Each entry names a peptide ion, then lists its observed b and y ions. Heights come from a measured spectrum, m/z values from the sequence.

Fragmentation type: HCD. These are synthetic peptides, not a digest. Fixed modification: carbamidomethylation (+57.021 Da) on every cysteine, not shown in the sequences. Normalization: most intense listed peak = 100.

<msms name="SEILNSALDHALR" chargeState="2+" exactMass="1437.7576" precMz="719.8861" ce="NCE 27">
<peak_mz>175.119 217.082 288.203 330.166 359.240 441.743 443.250 496.299 498.765 540.770 555.307 611.326 611.849 882.479 996.522 1080.532 1109.606 1222.690 1264.653</peak_mz>
<ab>29 53 7 100 11 14 52 19 15 3 34 10 30 31 93 4 41 9 6</ab>
<annotation>"y1" "b2" "y2" "b3" "y3" "y8^2" "b4" "y4" "y9^2" "b10^2" "y10^2" "y5" "y11^2" "y8" "y9" "b10" "y10" "y11" "b12"</annotation>
</msms>

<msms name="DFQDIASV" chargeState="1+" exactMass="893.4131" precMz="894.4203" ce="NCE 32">
<peak_mz>205.118 263.103 391.161 506.188 619.272 690.309</peak_mz>
<ab>5 31 46 100 10 4</ab>
<annotation>"y2" "b2" "b3" "b4" "b5" "b6"</annotation>
</msms>

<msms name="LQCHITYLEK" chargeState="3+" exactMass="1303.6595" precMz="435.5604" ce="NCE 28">
<peak_mz>147.113 242.150 270.123 276.155 326.665 327.179 377.189 389.239 402.181 452.250 458.721 515.263 532.266 539.240 552.303 596.295 652.324 653.350 753.371 766.435 903.493 916.435</peak_mz>
<ab>29 13 4 25 4 4 2 17 4 27 2 4 100 25 23 27 4 62 4 29 13 10</ab>
<annotation>"y1" "b2" "b4^2" "y2" "b5^2" "y5^2" "b6^2" "y3" "b3" "y7^2" "b7^2" "b8^2" "y8^2" "b4" "y4" "y9^2" "b5" "y5" "b6" "y6" "y7" "b7"</annotation>
</msms>

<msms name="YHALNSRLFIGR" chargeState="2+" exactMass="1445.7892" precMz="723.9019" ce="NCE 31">
<peak_mz>175.119 232.140 301.130 345.224 372.167 478.259 485.251 492.293 538.322 551.793 573.841 599.294 605.377 608.335 636.846 642.370 842.427 848.510 955.511 962.553 1075.637 1102.579 1146.674 1215.663 1272.685</peak_mz>
<ab>38 11 100 7 45 2 10 6 8 8 20 7 12 9 4 23 8 4 3 3 5 6 9 4 17</ab>
<annotation>"y1" "y2" "b2" "y3" "b3" "b8^2" "b4" "y4" "y9^2" "b9^2" "y10^2" "b5" "y5" "b10^2" "b11^2" "y11^2" "b7" "y7" "b8" "y8" "y9" "b9" "y10" "b10" "b11"</annotation>
</msms>

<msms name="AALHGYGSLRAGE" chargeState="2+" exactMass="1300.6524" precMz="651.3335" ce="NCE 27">
<peak_mz>143.081 256.166 276.119 393.224 432.220 450.246 513.778 523.754 549.296 577.807 580.296 613.309 615.815 632.336 689.358 852.421 909.442 1046.501 1159.585</peak_mz>
<ab>2 2 1 28 4 13 6 100 3 5 34 10 7 4 20 21 78 14 3</ab>
<annotation>"b2" "b3" "y3" "b4" "y4" "b5" "b10^2" "y10^2" "b11^2" "b12^2" "y11^2" "b6" "y12^2" "y6" "y7" "y8" "y9" "y10" "y11"</annotation>
</msms>

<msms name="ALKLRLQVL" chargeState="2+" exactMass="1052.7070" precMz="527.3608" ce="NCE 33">
<peak_mz>132.102 185.128 231.170 348.250 412.279 435.300 461.813 491.842 582.409 628.414 695.493 741.498 823.551 869.593 922.620 982.677</peak_mz>
<ab>14 19 15 2 27 58 24 15 11 24 8 87 43 100 11 3</ab>
<annotation>"y1" "b2" "y2" "b6^2" "b7^2" "y7^2" "b8^2" "y8^2" "b5" "y5" "b6" "y6" "b7" "y7" "b8" "y8"</annotation>
</msms>

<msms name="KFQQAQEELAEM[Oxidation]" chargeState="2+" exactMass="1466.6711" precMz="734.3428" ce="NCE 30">
<peak_mz>166.053 276.171 295.096 366.133 404.229 430.717 479.217 495.238 532.288 551.780 587.299 603.325 608.260 731.383 860.426 989.469 1102.553 1173.590 1302.632</peak_mz>
<ab>100 2 33 24 7 3 8 9 6 5 4 8 2 12 10 30 22 19 10</ab>
<annotation>"y1" "b2" "y2" "y3" "b3" "b7^2" "y4" "b8^2" "b4" "b9^2" "b10^2" "b5" "y5" "b6" "b7" "b8" "b9" "b10" "b11"</annotation>
</msms>

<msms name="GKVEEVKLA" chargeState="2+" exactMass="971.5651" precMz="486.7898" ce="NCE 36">
<peak_mz>186.124 203.139 285.192 331.234 414.235 430.302 458.279 543.277 559.345 642.346 688.388 770.441 787.456</peak_mz>
<ab>100 28 35 46 8 17 3 15 7 23 19 7 15</ab>
<annotation>"b2" "y2" "b3" "y3" "b4" "y4" "y8^2" "b5" "y5" "b6" "y6" "b7" "y7"</annotation>
</msms>

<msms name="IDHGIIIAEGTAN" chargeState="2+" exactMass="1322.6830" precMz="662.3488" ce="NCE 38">
<peak_mz>133.061 204.098 305.146 325.187 362.167 366.177 381.729 417.248 423.199 481.769 491.210 536.283 562.247 649.367 762.451 833.488 962.531 1019.552 1120.600</peak_mz>
<ab>95 49 4 2 4 21 2 3 74 3 2 100 2 79 38 26 8 7 2</ab>
<annotation>"y1" "y2" "y3" "b6^2" "y4" "b3" "b7^2" "b8^2" "b4" "b9^2" "y5" "b5" "y6" "b6" "b7" "b8" "b9" "b10" "b11"</annotation>
</msms>

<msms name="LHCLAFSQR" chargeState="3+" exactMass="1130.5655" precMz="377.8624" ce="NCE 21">
<peak_mz>175.119 195.608 251.150 262.636 269.143 298.155 303.178 390.210 411.181 524.265 537.278 595.302 608.315 742.370</peak_mz>
<ab>6 6 11 3 21 4 12 86 21 46 100 49 9 3</ab>
<annotation>"y1" "y3^2" "b2" "b4^2" "y4^2" "b5^2" "y2" "y3" "b3" "b4" "y4" "b5" "y5" "b6"</annotation>
</msms>

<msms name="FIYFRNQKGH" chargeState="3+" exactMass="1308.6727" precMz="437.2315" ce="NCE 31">
<peak_mz>156.077 213.098 261.160 341.193 370.202 443.736 525.267 581.809 583.295 739.396 886.464</peak_mz>
<ab>47 28 7 3 3 14 100 21 2 2 2</ab>
<annotation>"y1" "y2" "b2" "y3" "y6^2" "y7^2" "y8^2" "y9^2" "y5" "y6" "y7"</annotation>
</msms>